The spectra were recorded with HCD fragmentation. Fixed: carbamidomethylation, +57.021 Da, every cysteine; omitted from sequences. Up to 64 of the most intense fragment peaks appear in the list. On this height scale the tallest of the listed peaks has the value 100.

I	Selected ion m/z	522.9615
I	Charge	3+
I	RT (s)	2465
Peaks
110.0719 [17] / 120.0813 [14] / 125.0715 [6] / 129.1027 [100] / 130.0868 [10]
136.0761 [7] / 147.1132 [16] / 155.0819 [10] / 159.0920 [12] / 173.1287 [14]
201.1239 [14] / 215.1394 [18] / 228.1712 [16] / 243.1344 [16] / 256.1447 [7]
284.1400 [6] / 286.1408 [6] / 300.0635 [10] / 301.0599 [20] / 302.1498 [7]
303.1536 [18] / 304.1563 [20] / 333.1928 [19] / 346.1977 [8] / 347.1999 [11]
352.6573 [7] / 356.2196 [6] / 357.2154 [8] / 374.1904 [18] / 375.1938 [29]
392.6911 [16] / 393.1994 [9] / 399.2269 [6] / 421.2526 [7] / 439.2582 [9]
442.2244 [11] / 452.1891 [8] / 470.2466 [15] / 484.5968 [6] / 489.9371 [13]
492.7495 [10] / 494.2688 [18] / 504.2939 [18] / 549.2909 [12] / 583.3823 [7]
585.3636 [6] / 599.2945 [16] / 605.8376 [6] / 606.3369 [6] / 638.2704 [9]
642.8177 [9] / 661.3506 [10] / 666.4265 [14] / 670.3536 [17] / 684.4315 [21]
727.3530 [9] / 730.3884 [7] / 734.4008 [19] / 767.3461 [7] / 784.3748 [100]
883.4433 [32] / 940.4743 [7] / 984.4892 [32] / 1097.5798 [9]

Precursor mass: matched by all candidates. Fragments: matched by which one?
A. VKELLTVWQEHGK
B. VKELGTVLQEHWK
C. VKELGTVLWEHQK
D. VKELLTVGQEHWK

D, which is VKELLTVGQEHWK. Looking at matched b and y ions, we get 16 for A, 12 for B, 10 for C and 20 for D.

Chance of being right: 99%
Fragment assignments: 110.0719 (immonium H), 129.1027 (y1-H2O), 130.0868 (y1-NH3), 147.1132 (y1), 159.0920 (immonium W), 173.1287 (int TV-CO), 201.1239 (int TV), 215.1394 (int LT), 228.1712 (b2), 243.1344 (int EL), 333.1928 (y2), 356.2196 (int ELL), 357.2154 (b3), 392.6911 (y6++), 442.2244 (y7++), 452.1891 (int GQEH), 470.2466 (y3), 489.9371 (y12+++), 492.7495 (y8++), 549.2909 (y9++), 583.3823 (b5), 599.2945 (y4), 605.8376 (y10++), 606.3369 (y10++ isotope), 661.3506 (y11-H2O++), 670.3536 (y11++), 684.4315 (b6), 727.3530 (y5), 734.4008 (y12++), 767.3461 (y6-NH3), 784.3748 (y6), 883.4433 (y7), 984.4892 (y8), 1097.5798 (y9)